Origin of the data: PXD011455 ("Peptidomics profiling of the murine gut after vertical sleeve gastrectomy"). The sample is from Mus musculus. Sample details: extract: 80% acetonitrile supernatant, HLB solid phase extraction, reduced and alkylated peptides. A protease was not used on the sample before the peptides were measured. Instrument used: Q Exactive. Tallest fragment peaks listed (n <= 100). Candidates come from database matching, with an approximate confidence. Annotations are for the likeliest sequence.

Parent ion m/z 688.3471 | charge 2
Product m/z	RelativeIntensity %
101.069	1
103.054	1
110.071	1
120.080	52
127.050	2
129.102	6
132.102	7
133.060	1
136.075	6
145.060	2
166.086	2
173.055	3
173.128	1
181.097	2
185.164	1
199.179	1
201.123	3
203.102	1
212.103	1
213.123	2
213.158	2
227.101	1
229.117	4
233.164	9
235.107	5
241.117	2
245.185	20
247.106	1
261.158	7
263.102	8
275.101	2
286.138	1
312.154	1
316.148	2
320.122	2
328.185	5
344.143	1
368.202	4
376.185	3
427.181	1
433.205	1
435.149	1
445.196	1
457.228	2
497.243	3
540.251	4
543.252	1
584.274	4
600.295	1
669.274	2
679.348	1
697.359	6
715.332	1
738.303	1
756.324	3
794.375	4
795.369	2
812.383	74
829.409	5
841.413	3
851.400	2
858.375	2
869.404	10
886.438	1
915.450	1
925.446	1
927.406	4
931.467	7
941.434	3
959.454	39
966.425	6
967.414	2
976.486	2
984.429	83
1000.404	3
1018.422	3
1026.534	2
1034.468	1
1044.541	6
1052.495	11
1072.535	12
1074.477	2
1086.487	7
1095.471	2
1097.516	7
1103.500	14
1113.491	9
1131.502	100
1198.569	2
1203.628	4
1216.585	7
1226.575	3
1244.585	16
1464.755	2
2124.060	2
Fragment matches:
132.10 y1
245.19 y2
1203.63 y10
173.06 b2
540.25 b5
756.32 b7
869.40 b8
984.43 b9
1131.50 b10
1244.59 b11
851.40 b8-H2O
966.43 b9-H2O
967.41 b9-NH3
1113.49 b10-H2O
1226.58 b11-H2O
145.06 a2
841.41 a8
1103.50 a10
1216.59 a11
173.13 internal-SL-CO
201.12 internal-SL
212.10 internal-PN
229.12 internal-LD
233.16 internal-FL-CO
235.11 internal-DF-CO
261.16 internal-FL
263.10 internal-DF
316.15 internal-SLD
368.20 internal-PNR
376.19 internal-LDF
497.24 internal-PNRE
584.27 internal-PNRES
697.36 internal-PNRESL
120.08 imm. F
Assignment: GDPNRESLDFLL
Estimated confidence: 99%
Also possible: none
Modified residues: none | Molecular formula: C60H94N16O21 | Calculated mass: 1374.6779 Da | Precursor error: +1.2 ppm | Intensity explained: 60% | Backbone bonds with an ion: 7 of 11 | Neutral mass: 1374.680 Da | Order not shown by the fragments: G1-D2, P3-R5, E6-S7